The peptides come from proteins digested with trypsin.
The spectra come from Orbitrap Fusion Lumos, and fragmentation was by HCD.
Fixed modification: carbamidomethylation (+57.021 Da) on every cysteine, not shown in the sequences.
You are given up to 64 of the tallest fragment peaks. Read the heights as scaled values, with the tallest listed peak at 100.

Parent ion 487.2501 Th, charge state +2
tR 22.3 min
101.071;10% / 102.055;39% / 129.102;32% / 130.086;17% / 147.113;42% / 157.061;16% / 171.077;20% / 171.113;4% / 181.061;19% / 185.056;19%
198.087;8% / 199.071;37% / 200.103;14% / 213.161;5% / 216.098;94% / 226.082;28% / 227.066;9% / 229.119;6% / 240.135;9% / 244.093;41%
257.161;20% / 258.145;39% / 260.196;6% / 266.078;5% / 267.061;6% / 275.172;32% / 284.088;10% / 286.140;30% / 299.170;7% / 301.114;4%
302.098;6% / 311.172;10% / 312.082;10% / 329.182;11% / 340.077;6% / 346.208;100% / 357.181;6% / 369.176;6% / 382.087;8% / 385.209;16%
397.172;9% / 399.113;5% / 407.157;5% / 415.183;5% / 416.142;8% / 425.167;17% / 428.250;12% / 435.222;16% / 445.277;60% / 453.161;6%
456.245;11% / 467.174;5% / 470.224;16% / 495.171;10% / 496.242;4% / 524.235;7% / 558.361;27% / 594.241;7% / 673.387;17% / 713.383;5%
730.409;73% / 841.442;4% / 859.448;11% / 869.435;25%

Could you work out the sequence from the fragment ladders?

From precursor m/z 487.2501 and charge 2+, the neutral mass comes to 972.486 Da.

y series, C-terminal end first, starting from the mass of water plus a proton (19.018):
y1 147.113: +128.095 = K
y2 275.172: +128.059 = Q
y3 346.208: +71.036 = A
y4 445.277: +99.069 = V
y5 558.361: +113.084 = L/I
y6 673.387: +115.026 = D
y7 730.409: +57.022 = G
y8 859.448: +129.039 = E
Remaining mass between the last y ion and MH+: 114.04 = N

b-ion series, N-terminus onward, starting at 1.007 (a proton):
b2 244.093: +243.086 = a gap, perhaps D + Q, or E + N, or G + W
b3 301.114: +57.021 = G
b4 416.142: +115.028 = D

The matched peptide is NEGDLVAQK, calculated mass 972.488 Da. The ladders do not distinguish L from I.

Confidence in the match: near certain
Assigned peaks: imm. Q 101.071 | imm. E 102.055 | y1-H2O 129.102 | y1-NH3 130.086 | y1 147.113 | int VA 171.113 | int AQ 200.103 | int LV 213.161 | a2 216.098 | b2-H2O 226.082 | b2-NH3 227.066 | int DL 229.119 | b2 244.093 | y2-H2O 257.161 | y2-NH3 258.145 | y2 275.172 | b3-NH3 284.088 | int GDL 286.140 | int VAQ 299.170 | b3 301.114 | int EGD 302.098 | y3-NH3 329.182 | y3 346.208 | int GDLV 385.209 | b4-NH3 399.113 | int EGDL 415.183 | b4 416.142 | y4-NH3 428.250 | y4 445.277 | y5 558.361 | y6 673.387 | y7-NH3 713.383 | y7 730.409 | y8-H2O 841.442 | y8 859.448